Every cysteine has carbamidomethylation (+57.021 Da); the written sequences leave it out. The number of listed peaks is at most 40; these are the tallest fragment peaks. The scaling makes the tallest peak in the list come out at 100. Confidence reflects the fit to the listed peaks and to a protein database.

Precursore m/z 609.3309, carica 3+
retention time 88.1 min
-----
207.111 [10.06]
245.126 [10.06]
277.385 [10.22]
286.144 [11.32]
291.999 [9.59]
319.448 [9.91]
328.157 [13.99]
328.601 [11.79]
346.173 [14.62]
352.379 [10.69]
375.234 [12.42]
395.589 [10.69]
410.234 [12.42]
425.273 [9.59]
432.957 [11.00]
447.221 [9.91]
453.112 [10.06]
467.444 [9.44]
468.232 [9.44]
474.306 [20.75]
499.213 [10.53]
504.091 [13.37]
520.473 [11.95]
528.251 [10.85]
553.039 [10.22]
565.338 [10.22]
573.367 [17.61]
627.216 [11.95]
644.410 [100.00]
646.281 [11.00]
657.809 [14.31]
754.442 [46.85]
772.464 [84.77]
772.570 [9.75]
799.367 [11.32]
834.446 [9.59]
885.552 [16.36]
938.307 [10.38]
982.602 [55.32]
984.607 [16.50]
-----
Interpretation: SFYTPTFPLQAVVTVR
Probability correct: 99%
Other contenders: none close
PTMs: none; Formula: C87H132N20O23; Calculated monoisotopic mass: 1824.9774 Da; Share of listed intensity explained: 52%; Backbone bonds with an ion: 9 of 15; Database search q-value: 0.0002; Order taken from the database: S1-T4, P5-T6, T14-R16
Assigned peaks: 375.234 (y(3)) | 474.306 (y(4)) | 573.367 (y(5)) | 644.410 (y(6)) | 772.464 (y(7)) | 885.552 (y(8)) | 982.602 (y(9)) | 565.338 (y(10)++) | 499.213 (b(4)) | 207.111 (a(2)) | 245.126 (int(FP)) | 346.173 (int(PTF)) | 447.221 (int(TPTF))

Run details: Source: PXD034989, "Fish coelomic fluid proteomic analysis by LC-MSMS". Cleavage enzyme: trypsin. The spectra were recorded on timsTOF Pro.